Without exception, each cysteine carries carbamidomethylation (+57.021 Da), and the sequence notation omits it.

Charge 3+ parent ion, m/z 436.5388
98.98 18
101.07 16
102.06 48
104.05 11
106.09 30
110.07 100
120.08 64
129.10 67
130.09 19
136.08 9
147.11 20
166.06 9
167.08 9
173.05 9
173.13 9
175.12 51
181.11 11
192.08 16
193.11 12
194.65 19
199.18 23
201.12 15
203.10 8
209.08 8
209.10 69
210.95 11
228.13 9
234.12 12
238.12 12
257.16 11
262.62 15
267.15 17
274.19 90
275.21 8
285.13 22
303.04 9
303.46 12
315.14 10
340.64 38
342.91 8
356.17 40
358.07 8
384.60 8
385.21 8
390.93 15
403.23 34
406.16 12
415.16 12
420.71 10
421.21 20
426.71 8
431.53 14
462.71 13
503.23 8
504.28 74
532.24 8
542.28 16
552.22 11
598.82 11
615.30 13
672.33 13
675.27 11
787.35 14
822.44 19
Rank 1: AHFFDGETEVR 99%
Molecular formula: C58H82N16O19
Precursor error: +0.3 ppm
Intensity explained: 49%
Protein: Multiple sugar-binding transporter ATP-binding protein (BATR1942_17375, A0ABN3ZJE3)
Protein's organism: Bacillus atrophaeus
Neutral mass: 1306.595 Da
Matched peaks:
* 175.12 = y1+
* 274.19 = y2+
* 403.23 = y3+
* 504.28 = y4+
* 209.10 = b2+
* 356.17 = b3+
* 503.23 = b4+
* 257.16 = y2-NH3+
* 385.21 = y3-H2O+
* 193.11 = y3-H2O++
* 615.30 = y5-H2O+
* 672.33 = y6-H2O+
* 787.35 = y7-H2O+
* 181.11 = a2+
* 173.05 = int DG
* 102.06 = imm. E
* 110.07 = imm. H
* 120.08 = imm. F

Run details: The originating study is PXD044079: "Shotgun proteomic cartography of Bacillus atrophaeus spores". Sampled organism(s): Bacillus atrophaeus ATCC 9372. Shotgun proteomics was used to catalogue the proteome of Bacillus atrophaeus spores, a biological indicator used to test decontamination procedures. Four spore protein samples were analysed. Experimental condition: strain: ATCC 9372; material: spores; extract: SDS-PAGE single band, trypsin digest. The proteins were cleaved with trypsin. Which instrument? Q Exactive HF.